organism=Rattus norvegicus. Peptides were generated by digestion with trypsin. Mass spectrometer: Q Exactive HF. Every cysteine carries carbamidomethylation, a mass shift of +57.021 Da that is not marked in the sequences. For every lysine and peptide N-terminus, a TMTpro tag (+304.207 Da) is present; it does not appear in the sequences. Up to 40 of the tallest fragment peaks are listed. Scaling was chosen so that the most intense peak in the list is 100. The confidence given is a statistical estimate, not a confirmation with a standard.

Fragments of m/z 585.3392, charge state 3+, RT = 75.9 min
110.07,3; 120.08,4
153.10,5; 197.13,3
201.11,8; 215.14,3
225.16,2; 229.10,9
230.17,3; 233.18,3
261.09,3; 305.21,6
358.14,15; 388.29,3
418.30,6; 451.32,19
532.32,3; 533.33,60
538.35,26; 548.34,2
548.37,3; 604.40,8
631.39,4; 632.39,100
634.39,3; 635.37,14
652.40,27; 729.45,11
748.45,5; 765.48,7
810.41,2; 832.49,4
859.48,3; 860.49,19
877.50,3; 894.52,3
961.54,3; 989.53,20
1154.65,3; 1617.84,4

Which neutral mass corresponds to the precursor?
A neutral mass of 1752.996 Da follows from (m/z − 1.00728) × 3.

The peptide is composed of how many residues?
10 residues in total.

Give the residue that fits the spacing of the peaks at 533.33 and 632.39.
They sit 99.06 apart, and that matches valine (V) (residue mass 99.07).

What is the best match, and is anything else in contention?
LDVPMELNSK
Confidence: 0.99
Alternatives: none

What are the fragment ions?
197.13 VP internal | 201.11 PM-CO internal | 229.10 PM internal | 261.09 ME internal | 305.21 intact tag | 358.14 PME internal | 418.30 b1 | 451.32 y1 | 533.33 b2 | 538.35 y2 | 604.40 a3 | 632.39 b3 | 634.39 y3-H2O | 635.37 y3-NH3 | 652.40 y3 | 729.45 b4 | 748.45 y4-NH3 | 765.48 y4 | 832.49 a5 | 860.49 b5 | 877.50 y5-NH3 | 894.52 y5 | 961.54 a6 | 989.53 b6

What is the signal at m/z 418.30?
m/z 418.30, ion b1, the first residue (L), charge 1+.

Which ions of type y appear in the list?
y1, y2, y3, y4 and y5.